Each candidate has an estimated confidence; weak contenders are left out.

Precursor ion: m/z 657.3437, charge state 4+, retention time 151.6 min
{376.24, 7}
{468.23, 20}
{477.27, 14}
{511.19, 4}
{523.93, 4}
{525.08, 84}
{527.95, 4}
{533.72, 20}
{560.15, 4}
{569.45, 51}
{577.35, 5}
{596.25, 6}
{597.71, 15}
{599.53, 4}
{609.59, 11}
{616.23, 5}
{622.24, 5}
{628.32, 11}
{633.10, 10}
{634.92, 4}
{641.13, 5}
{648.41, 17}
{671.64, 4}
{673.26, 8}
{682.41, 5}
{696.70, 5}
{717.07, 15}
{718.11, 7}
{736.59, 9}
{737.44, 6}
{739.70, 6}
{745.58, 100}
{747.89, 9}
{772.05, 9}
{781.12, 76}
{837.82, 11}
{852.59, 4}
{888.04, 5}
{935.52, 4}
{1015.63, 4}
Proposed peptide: [TMT6plex]-TGMYVATLAGSQS[Phospho]PK[TMT6plex]PLMVH
Match probability: 95%
Next best: -
PTMs: a TMT 6/10/11-plex tag on the N-terminus, phosphorylation on S13 and a TMT 6/10/11-plex tag on K15; Calculated mass: 2625.3466 Da; Precursor error: -0.3 ppm; Bonds covered: 8 of 19; Neutral mass: 2625.346 Da
Annotation: y5 (596.25), y8^2+ (609.59), y9^2+ (673.26), y10^2+ (717.07), y11^2+ (745.58), y12^2+ (781.12), y14^2+ (888.04), b4 (682.41), b6 (852.59), b9^2+ (569.45), b10^2+ (597.71), y11-H2O^2+ (736.59), y12-H2O^2+ (772.05), b16-H3PO4^2+ (1015.63), y6^2+ or b7^2+ (477.27), y13^2+ or b14^2+ (837.82), precursor-H3PO4^4+ (633.10)

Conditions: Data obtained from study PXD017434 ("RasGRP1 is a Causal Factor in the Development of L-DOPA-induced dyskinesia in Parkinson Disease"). Sample species: Mus musculus. Sample details: material: striatum; treatment: L-DOPA; extract: phosphopeptide enrichment (Fe-NTA). The proteins were cleaved with trypsin. Measured on Orbitrap Fusion (CID). Fragment m/z values are accurate only to about 0.5.